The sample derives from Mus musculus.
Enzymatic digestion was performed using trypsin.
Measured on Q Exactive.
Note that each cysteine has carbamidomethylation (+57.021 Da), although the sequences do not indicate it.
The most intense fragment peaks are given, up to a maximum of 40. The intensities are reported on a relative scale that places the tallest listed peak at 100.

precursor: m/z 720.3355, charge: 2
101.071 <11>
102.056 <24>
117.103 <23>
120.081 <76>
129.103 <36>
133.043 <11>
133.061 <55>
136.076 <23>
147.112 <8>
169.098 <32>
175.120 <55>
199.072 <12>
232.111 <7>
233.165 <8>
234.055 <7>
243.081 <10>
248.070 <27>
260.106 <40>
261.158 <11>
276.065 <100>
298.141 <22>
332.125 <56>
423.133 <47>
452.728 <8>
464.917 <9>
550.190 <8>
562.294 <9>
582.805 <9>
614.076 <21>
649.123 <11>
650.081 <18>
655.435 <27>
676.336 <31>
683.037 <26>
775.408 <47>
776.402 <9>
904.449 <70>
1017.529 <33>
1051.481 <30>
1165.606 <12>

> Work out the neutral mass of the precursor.
1438.656 Da, i.e. (m/z − 1.00728) × 2.

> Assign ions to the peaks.
102.056: imm. E; 120.081: imm. F; 133.043: imm. C(cam); 175.120: y1; 233.165: FI-CO internal; 248.070: a2; 261.158: FI internal; 276.065: b2; 423.133: b3; 452.728: y8++; 562.294: y5; 582.805: y10++; 676.336: y6; 775.408: y7; 904.449: y8; 1017.529: y9

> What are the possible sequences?
1. DCFIEVNSKGDR: 0.99

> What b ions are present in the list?
b2 and b3.

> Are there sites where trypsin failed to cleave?
1 in total, after K9.

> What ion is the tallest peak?
m/z 276.065: b2, the first 2 residues (DC), charge 1+.

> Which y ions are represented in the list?
y1, y5, y6, y7, y8, y9 and y10.